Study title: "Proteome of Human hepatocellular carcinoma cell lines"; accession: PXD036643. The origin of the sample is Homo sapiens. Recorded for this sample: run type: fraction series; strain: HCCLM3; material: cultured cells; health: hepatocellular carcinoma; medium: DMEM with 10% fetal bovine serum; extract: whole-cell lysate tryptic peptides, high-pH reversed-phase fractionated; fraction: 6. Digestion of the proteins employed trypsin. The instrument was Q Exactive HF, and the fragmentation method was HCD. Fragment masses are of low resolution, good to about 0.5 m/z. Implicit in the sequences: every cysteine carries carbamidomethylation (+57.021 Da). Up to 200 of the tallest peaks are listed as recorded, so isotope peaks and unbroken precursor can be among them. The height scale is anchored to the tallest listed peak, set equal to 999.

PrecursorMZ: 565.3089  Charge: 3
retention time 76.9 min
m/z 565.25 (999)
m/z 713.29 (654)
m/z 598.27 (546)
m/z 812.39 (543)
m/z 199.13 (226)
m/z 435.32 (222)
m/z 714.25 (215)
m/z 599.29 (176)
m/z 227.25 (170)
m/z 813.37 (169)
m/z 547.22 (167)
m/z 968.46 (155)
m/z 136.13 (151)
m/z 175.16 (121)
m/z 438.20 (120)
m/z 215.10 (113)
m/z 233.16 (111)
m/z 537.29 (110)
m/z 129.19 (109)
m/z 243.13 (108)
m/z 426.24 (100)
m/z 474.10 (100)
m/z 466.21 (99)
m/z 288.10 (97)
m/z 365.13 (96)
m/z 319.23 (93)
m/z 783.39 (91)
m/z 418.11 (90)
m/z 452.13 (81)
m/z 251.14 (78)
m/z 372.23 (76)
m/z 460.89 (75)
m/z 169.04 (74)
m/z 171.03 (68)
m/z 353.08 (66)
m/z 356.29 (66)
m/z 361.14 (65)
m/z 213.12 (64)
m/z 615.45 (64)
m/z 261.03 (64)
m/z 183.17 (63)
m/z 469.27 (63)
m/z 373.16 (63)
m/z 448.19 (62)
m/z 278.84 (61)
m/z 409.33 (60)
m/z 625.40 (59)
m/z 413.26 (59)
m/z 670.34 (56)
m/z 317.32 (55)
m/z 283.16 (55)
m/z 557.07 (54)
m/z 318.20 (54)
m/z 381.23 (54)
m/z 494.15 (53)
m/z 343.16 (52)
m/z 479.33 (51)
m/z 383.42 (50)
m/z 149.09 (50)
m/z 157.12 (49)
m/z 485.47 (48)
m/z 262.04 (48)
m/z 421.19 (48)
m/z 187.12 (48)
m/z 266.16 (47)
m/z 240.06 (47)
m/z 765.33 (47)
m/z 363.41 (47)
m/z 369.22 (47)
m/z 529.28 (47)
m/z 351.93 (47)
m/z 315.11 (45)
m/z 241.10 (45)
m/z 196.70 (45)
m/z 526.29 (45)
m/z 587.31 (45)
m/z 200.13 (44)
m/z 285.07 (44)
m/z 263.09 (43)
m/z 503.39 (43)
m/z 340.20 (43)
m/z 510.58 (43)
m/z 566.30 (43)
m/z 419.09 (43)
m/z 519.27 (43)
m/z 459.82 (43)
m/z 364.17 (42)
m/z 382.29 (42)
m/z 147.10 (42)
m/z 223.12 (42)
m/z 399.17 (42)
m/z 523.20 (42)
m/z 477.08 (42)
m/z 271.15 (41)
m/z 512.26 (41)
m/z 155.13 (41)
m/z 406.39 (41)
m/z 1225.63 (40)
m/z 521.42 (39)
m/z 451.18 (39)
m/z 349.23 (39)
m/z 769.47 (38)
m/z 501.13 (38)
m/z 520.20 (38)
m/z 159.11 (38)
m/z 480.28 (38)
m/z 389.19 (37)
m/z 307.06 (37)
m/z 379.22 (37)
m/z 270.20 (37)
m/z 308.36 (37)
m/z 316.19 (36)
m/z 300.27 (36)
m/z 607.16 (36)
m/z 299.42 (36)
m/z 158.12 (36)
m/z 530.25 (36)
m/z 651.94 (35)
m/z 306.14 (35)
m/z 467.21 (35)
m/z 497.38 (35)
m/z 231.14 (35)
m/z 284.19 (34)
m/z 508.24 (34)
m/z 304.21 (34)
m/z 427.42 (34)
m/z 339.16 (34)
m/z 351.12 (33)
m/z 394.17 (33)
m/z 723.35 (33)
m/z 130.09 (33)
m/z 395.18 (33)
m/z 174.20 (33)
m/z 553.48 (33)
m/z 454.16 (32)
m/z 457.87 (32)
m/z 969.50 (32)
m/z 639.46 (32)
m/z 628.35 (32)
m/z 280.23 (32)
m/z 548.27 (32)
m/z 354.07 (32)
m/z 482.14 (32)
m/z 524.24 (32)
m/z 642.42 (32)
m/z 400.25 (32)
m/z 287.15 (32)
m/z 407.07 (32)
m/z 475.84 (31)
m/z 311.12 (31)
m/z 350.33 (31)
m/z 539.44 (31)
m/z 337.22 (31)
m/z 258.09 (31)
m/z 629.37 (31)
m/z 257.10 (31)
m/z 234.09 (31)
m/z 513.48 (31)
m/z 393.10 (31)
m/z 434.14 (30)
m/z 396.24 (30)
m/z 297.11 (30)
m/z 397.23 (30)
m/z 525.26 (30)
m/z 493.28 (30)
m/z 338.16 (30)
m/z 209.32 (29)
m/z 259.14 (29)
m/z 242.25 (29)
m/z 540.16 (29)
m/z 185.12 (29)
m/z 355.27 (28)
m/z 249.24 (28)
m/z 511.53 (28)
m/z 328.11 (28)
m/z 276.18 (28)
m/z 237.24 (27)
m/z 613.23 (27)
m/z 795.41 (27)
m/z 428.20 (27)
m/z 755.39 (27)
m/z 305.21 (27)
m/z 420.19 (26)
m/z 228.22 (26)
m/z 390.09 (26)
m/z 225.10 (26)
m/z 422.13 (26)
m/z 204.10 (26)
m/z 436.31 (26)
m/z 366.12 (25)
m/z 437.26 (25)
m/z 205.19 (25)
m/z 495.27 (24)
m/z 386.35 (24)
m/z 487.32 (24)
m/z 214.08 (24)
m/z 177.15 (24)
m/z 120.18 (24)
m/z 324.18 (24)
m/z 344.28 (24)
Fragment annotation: y1 +R (175.16), y2 +L (288.10), y3 +F (435.32), y5 +DY (713.29), y6 +V (812.39), y8 +GV (968.46), y10 +EQ (1225.63), b2 +LL (227.25), b3 +L (340.20), b4 +E (469.27), b7 +EQG (783.39), a2 (199.13), y4 or b5 (598.27), Imm-Y (136.13), y3 iso1 (436.31), y5 iso1 (714.25), y6 iso1 (813.37), y8 iso1 (969.50)
Ranking:
1. LLLEEQGVVDYFLR (almost certain, 99%)
Calculated monoisotopic mass: 1692.9087 Da
Intensity explained: 28%
Bonds covered: 10 of 13
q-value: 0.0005
Residues the ladder does not order: E5-Q6, D10-Y11